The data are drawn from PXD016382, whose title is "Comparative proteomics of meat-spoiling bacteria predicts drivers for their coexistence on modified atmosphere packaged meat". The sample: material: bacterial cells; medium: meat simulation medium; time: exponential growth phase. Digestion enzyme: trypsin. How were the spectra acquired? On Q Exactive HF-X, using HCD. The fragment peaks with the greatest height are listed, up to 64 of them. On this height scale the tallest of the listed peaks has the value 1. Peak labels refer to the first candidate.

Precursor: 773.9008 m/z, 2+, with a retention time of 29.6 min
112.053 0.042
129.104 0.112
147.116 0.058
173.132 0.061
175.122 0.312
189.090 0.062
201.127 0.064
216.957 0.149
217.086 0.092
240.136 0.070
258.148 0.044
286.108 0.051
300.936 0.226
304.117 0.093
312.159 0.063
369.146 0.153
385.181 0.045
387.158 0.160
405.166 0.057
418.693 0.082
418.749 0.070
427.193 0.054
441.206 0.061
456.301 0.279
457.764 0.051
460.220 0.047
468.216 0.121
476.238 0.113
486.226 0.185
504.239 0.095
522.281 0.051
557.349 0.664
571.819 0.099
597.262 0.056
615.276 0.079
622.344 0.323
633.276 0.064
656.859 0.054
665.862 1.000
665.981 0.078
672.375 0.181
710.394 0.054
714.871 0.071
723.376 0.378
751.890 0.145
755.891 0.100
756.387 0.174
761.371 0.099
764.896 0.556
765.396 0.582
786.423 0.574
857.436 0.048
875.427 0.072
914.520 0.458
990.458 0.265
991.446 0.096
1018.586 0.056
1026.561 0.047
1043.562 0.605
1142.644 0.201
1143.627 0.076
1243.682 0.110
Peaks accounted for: 665.862 = y12²⁺, 557.349 = y5, 1043.562 = y9, 765.396 = prec-NH3²⁺, 786.423 = y7, 764.896 = prec-H2O²⁺, 914.520 = y8, 723.376 = y13²⁺, 622.344 = y11²⁺, 175.122 = y1, 456.301 = y4, 990.458 = b9, 1142.644 = y10, 486.226 = b5-H2O, 672.375 = y6, 387.158 = b4-H2O, 1243.682 = y11, 761.371 = b7, 571.819 = y10²⁺, 504.239 = b5, 304.117 = b3, 217.086 = b2, 615.276 = b6-H2O, 875.427 = b8, 714.871 = y13-NH3²⁺, 240.136 = int(EK-H2O), 633.276 = b6, 201.127 = int(TV), 189.090 = a2, 173.132 = int(TV-CO), 405.166 = b4, 656.859 = y12-H2O²⁺, 286.108 = b3-H2O, 457.764 = y8²⁺, 522.281 = y9²⁺, 258.148 = int(EK)
Shortlist: {"TN(deam)STVEKNDTPAIR": "99%"}
Formula: C63H107N19O26
Monoisotopic mass: 1545.7635 Da
Matched intensity: 78%
Bonds covered: 11 of 13
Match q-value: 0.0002
Protein match: Large ribosomal subunit protein uL30 (rpmD, A0A1D2L5G8)
Protein positions: 32-45
Neutral mass: 1545.787 Da
Stretches of unproven order: P11-I13